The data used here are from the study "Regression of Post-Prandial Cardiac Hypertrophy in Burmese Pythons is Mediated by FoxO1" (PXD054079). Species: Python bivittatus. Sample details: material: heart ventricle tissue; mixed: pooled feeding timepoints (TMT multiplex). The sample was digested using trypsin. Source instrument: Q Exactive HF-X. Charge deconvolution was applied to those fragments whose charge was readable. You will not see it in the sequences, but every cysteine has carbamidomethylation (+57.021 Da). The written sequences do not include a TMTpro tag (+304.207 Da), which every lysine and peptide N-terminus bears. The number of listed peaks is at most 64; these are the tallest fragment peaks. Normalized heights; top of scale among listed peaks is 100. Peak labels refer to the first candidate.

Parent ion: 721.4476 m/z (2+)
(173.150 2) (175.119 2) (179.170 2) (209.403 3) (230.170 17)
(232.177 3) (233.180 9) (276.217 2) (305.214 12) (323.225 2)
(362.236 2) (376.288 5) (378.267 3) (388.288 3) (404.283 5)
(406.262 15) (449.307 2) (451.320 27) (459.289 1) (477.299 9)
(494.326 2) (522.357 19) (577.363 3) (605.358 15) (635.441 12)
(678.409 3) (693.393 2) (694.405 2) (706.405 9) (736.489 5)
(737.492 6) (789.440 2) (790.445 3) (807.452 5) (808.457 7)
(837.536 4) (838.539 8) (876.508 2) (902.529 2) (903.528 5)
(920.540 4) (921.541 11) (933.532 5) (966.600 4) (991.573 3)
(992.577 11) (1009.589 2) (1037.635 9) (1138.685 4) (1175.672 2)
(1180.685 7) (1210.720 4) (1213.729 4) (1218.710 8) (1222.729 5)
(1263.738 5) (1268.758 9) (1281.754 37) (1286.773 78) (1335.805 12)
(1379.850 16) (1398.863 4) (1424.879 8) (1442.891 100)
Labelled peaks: 451.320 (y1 +K), 522.357 (y2 +A), 635.441 (y3 +L), 736.489 (y4 +T), 837.536 (y5 +T), 406.262 (b1 +T), 477.299 (b2 +A), 605.358 (b3 +Q), 706.405 (b4 +T), 807.452 (b5 +T), 920.540 (b6 +L), 991.573 (b7 +A), 459.289 (b2-H2O), 789.440 (b5-H2O), 902.529 (b6-H2O), 378.267 (a1), 449.307 (a2), 577.363 (a3), 678.409 (a4), 305.214 (intact tag)
Proposed sequence: TAQTTLAK, probability 0.99
Theoretical neutral mass: 1440.8797 Da
Error: +0.6 ppm
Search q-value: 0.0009
Organism: Python bivittatus
Observed mass: 1440.881 Da